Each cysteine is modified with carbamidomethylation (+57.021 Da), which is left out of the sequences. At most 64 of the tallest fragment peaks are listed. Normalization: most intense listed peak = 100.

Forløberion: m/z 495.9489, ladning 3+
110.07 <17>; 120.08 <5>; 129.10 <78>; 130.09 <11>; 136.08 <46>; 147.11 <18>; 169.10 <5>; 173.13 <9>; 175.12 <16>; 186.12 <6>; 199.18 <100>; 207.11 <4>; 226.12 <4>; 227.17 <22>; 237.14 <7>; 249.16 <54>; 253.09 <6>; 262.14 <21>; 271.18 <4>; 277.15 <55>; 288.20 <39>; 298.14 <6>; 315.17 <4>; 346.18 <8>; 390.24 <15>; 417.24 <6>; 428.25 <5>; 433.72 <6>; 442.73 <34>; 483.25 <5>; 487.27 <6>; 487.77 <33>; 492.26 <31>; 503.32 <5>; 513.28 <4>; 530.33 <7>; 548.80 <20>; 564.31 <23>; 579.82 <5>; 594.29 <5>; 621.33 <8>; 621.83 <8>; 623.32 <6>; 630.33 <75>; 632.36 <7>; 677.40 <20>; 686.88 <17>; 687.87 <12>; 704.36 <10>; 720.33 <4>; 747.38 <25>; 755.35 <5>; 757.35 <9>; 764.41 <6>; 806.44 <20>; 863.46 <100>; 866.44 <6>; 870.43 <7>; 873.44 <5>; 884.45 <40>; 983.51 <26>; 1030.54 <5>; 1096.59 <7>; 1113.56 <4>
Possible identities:
1. IIYLVHDELKDK (99%)
Modified residues: none
Formula: C69H112N16O20
Calculated mass: 1484.8239 Da
Error: +0.7 ppm
Share of listed intensity explained: 65%
Backbone bonds with an ion: 11 of 11
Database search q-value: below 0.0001
Protein: Proteasome subunit alpha type (NEZAVI_LOCUS864, A0A9P0GVJ4)
Protein positions: 197-208
Taxon: Nezara viridula
Ions assigned:
y1	147.11
y2	262.14
y5	632.36
y6	747.38
y7	884.45
y7 2+	442.73
y10 2+	630.33
y11 2+	686.88
b2	227.17
b3	390.24
b4	503.32
b8	983.51
b8 2+	492.26
b9	1096.59
b9 2+	548.80
y1-H2O	129.10
y1-NH3	130.09
y7-H2O	866.44
y7-H2O 2+	433.72
y10-H2O 2+	621.33
b8-H2O 2+	483.25
a2	199.18
internal-VH	237.14
internal-IY-CO	249.16
internal-HD	253.09
internal-IY	277.15
internal-YLVH	513.28
imm H	110.07
imm Y	136.08
y10-H2O 2+ iso1	621.83

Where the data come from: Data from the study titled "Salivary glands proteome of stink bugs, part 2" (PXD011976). The material is from Nezara viridula. Conditions of this sample: material: salivary glands; sex and stage: mature female; extract: soluble protein extract, trypsin digest. Peptides were generated by digestion with trypsin. Recorded on Q Exactive Plus.